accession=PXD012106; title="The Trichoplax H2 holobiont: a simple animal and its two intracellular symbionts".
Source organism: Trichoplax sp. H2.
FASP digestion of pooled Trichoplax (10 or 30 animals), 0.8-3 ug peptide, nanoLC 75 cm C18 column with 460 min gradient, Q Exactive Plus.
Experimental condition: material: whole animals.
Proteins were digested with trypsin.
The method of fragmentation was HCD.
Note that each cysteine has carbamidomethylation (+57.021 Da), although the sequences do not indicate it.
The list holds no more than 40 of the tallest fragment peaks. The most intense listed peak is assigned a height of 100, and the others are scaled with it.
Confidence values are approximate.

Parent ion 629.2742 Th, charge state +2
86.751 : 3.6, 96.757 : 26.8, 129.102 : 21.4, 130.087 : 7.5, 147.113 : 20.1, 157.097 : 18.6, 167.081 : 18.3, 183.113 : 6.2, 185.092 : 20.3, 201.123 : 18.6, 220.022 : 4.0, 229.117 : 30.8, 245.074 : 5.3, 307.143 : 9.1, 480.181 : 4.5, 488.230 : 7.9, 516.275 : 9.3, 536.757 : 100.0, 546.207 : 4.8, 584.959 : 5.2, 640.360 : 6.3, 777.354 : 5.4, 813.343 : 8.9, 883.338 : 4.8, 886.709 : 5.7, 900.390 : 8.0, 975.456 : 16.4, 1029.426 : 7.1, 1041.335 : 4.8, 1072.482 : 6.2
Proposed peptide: LDESSQQYCK [99%]
Modified residues: only the fixed ones | Calculated monoisotopic mass: 1256.5343 Da | Error: -0.4 ppm | Explained intensity: 32% | Bonds covered: 5 of 9 | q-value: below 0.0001 | Source protein: TOG domain-containing protein (TRIADDRAFT_51271, B3RI53) | Neutral mass: 1256.534 Da
Annotated peaks: 147.113 = y1, 307.143 = y2, 813.343 = y6, 900.390 = y7, 1029.426 = y8, 229.117 = b2, 129.102 = y1-H2O, 130.087 = y1-NH3, 201.123 = a2